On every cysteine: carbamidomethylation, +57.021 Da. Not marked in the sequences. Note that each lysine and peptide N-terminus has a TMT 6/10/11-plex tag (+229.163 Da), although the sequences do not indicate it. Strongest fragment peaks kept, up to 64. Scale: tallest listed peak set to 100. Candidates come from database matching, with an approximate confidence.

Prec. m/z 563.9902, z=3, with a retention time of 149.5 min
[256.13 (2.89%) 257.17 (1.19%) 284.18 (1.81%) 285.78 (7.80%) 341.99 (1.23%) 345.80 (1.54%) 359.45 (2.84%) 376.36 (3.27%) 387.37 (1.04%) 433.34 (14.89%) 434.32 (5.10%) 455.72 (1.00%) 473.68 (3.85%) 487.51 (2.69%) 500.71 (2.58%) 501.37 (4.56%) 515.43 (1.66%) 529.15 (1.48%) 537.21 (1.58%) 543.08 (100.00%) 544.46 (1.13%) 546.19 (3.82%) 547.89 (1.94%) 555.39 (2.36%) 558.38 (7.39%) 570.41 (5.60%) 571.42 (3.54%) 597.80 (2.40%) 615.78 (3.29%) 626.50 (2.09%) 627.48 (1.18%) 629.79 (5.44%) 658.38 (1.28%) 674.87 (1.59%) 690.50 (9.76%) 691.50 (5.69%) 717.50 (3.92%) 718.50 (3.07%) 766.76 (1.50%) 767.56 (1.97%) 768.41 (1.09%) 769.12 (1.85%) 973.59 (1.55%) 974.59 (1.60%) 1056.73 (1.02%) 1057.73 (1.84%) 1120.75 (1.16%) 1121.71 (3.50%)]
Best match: LSLM(+15.99)PWFHGK
Confidence: 99%
PTMs: oxidation on M4 | Formula: C75[13C]8H126N16[15N]2O17S | Share of listed intensity explained: 26% | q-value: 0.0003 | Precursor neutral mass: 1688.949 Da
Ion assignments: 285.78 = y3++, 376.36 = y1+, 433.34 = y2+, 434.32 = y2+ 13C, 487.51 = b6++, 500.71 = y6++, 570.41 = y3+, 690.50 = b4+, 691.50 = b4+ 13C, 717.50 = y4+, 973.59 = b6+

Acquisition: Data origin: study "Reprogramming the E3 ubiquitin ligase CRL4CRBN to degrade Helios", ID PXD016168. The specimen is from Homo sapiens. enzyme=trypsin. Spectra were recorded on Orbitrap Fusion Lumos using CID fragmentation. Fragments were measured at unit resolution, so match them within 0.5 m/z.